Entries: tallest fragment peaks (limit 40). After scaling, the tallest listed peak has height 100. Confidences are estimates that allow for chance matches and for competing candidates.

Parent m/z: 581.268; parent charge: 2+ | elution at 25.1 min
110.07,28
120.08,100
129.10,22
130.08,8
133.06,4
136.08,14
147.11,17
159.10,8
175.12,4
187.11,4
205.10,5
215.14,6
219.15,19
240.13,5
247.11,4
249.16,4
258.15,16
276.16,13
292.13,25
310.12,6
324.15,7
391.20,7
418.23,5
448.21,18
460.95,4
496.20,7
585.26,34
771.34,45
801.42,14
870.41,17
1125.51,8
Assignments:
- 110.07: Imm-H
- 120.08: Imm-F
- 129.10: y1-H2O+
- 147.11: y1+
- 205.10: internal GF
- 258.15: y2-H2O+
- 276.16: y2+
- 292.13: b3+
- 310.12: internal HGD
- 324.15: internal WH
- 391.20: b4+
- 448.21: y4+
- 585.26: y5+
- 771.34: y6+
- 870.41: y7+
Hits: {"SGFVWHGDEK": 0.99}
Molecular formula: C53H72N14O16
Bonds covered: 6 of 9
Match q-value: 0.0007
Neutral mass: 1160.521 Da
Peptide ends: one end was not made by the enzyme

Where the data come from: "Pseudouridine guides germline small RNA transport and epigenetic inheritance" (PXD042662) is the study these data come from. Material from Arabidopsis thaliana was analysed. The protease here was trypsin. Note that the instrument was Orbitrap Exploris 480.